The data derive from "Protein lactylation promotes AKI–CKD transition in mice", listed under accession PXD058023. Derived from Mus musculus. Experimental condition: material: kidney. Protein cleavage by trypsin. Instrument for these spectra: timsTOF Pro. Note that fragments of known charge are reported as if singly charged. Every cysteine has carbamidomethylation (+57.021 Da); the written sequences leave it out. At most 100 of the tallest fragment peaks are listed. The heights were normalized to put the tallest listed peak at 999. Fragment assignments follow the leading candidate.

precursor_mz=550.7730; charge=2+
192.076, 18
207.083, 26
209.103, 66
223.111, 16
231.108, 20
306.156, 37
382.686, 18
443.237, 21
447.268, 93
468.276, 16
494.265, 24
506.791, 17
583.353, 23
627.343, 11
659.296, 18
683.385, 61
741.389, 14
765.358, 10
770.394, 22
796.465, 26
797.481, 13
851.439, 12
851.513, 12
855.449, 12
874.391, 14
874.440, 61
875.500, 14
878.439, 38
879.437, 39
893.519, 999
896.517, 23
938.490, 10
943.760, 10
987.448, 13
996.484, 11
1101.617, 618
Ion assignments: y5 (683.39), y6 +S (770.39), b7 (874.44), y2-H2O (209.10)
Rank 1: MQASIEK[hydroxyisobutyryl]AH
Estimated confidence: low, 40%
Measured neutral mass: 1099.531 Da